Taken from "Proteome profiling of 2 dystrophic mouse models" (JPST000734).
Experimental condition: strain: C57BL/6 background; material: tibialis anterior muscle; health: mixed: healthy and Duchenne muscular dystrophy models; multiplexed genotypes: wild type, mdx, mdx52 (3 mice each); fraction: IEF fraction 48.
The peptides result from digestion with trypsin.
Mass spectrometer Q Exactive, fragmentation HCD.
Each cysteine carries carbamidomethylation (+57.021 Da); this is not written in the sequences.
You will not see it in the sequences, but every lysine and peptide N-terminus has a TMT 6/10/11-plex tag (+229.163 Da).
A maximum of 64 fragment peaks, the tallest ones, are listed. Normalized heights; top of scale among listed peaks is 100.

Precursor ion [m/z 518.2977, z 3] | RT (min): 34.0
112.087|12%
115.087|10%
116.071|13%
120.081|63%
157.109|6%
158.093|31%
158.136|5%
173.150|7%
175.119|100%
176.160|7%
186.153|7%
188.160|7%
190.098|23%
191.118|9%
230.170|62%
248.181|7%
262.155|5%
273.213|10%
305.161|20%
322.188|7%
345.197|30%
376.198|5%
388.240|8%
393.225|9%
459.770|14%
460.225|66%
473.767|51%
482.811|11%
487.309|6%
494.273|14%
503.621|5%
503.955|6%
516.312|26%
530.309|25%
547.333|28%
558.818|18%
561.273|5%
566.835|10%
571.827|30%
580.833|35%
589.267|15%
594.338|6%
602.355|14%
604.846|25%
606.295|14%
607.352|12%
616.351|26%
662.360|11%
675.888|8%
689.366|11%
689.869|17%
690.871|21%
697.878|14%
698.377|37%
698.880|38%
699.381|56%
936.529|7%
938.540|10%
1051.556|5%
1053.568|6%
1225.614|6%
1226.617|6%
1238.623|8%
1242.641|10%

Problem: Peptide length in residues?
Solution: A total of 9 residues.

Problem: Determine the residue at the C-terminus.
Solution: It is arginine (R).

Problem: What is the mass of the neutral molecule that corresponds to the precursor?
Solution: 1551.871 Da; that is (m/z − 1.00728) times 3.

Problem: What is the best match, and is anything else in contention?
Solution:
1. DDEKLTAFR, confident

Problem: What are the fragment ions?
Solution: y1 at 175.12; y2 at 322.19; y3 at 393.23; y4 at 494.27; y5 at 607.35; y6²⁺ at 482.81; y7²⁺ at 547.33; y8²⁺ at 604.85; b1 at 345.20; b2 at 460.23; b3 at 589.27; b4²⁺ at 473.77; b5²⁺ at 530.31; b6²⁺ at 580.83; b7²⁺ at 616.35; y1-H2O at 157.11; y1-NH3 at 158.09; y2-NH3 at 305.16; y3-NH3 at 376.20; b6-H2O²⁺ at 571.83; a3 at 561.27; internal EK at 487.31; Imm-R-NH3 at 112.09; Imm-F at 120.08; whole tag at 230.17

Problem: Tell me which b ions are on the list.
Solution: b1, b2, b3, b4, b5, b6 and b7.

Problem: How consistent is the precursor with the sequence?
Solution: The calculated value is m/z 518.2960, and the resulting error is +3.2 ppm.

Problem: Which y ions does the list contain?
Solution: y1, y2, y3, y4, y5, y6, y7 and y8.

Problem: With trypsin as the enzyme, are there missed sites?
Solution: 1 left uncut: after K4.